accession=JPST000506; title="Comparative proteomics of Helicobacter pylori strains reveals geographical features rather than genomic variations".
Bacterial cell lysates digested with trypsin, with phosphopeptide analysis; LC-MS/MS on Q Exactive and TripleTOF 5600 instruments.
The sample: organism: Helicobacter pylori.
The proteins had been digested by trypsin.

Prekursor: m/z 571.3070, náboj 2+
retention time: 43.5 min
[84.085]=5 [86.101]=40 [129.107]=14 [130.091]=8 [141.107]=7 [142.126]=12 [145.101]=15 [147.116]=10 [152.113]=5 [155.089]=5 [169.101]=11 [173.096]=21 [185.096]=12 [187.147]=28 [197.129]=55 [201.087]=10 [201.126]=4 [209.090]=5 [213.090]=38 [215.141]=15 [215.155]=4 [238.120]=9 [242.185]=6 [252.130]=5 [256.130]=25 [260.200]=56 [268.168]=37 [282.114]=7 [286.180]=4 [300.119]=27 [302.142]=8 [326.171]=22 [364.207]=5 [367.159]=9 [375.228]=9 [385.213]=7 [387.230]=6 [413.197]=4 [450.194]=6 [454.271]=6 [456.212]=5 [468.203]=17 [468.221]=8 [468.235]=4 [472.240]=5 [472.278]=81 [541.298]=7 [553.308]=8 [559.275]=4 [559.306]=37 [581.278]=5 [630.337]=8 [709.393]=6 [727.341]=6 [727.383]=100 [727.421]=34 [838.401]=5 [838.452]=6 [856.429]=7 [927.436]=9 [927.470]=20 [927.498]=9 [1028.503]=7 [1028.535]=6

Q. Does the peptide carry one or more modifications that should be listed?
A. None to report.

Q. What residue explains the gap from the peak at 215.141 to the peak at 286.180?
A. Spacing 71.039 -> alanine (A), residue mass 71.037.

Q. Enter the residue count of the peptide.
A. A total of 11 residues.

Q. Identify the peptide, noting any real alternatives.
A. ITAEPASPDLK
Est. probability: 0.99

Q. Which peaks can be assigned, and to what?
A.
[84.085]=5[none] [86.101]=40[none] [129.107]=14[none] [130.091]=8[none] [141.107]=7[none] [142.126]=12[none] [145.101]=15[none] [147.116]=10[y1] [152.113]=5[none] [155.089]=5[none] [169.101]=11[none] [173.096]=21[none] [185.096]=12[none] [187.147]=28[a2] [197.129]=55[b2-H2O] [201.087]=10[none] [201.126]=4[none] [209.090]=5[none] [213.090]=38[none] [215.141]=15[b2] [215.155]=4[none] [238.120]=9[int. PAS-H2O] [242.185]=6[none] [252.130]=5[none] [256.130]=25[int. PAS] [260.200]=56[y2] [268.168]=37[b3-H2O] [282.114]=7[none] [286.180]=4[b3] [300.119]=27[int. SPD] [302.142]=8[none] [326.171]=22[int. PDL] [364.207]=5[y7++] [367.159]=9[none] [375.228]=9[y3] [385.213]=7[none] [387.230]=6[none] [413.197]=4[none] [450.194]=6[none] [454.271]=6[y4-H2O] [456.212]=5[none] [468.203]=17[none] [468.221]=8[none] [468.235]=4[none] [472.240]=5[none] [472.278]=81[y4] [541.298]=7[y5-H2O] [553.308]=8[none] [559.275]=4[none] [559.306]=37[y5] [581.278]=5[none] [630.337]=8[y6] [709.393]=6[y7-H2O] [727.341]=6[none] [727.383]=100[none] [727.421]=34[none] [838.401]=5[none] [838.452]=6[y8-H2O] [856.429]=7[y8] [927.436]=9[none] [927.470]=20[y9] [927.498]=9[none] [1028.503]=7[none] [1028.535]=6[y10]

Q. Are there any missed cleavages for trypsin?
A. No.